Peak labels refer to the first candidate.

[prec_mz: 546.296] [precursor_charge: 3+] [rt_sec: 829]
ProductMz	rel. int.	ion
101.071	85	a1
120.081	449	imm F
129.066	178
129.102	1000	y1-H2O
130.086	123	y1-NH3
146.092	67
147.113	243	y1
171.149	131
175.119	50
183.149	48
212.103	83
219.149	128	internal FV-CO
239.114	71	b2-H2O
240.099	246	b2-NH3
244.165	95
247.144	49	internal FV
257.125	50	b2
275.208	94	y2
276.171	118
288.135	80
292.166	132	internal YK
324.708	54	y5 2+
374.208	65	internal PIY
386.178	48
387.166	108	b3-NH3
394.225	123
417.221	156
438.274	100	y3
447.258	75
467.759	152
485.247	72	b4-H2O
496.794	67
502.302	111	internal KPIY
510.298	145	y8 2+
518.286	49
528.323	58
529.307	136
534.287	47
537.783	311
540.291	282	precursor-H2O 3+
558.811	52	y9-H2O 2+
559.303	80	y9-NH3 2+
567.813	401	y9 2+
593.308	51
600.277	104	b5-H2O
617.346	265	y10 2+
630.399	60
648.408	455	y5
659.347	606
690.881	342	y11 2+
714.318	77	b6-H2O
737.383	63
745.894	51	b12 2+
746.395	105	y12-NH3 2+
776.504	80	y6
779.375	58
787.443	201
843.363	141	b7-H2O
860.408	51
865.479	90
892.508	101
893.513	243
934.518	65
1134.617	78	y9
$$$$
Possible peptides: {"QQFVDNEKPIYKK": "99%"}
Modifications: none; Molecular formula: C75H117N19O22; Calculated mass: 1635.8621 Da; Explained intensity: 61%; Cleavages seen: 9 of 12; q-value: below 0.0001; From protein: Cytochrome c domain-containing protein (Celly_0453, F0R9G6); Protein positions: 472-484; Organism: Cellulophaga lytica; Neutral mass: 1635.866 Da

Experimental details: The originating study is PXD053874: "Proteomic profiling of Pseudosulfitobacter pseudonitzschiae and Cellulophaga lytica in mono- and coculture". The study's record names Cellulophaga lytica and Pseudosulfitobacter pseudonitzschiae. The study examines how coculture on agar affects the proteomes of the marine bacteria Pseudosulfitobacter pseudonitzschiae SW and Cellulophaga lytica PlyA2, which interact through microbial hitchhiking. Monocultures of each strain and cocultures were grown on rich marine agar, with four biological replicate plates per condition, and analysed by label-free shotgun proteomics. Experimental condition: material: cells from agar colonies; medium: RMAR agar (1.2% agar). The proteins were cleaved with trypsin. The measurements used Orbitrap Exploris 480 as the mass spectrometer and HCD for fragmentation.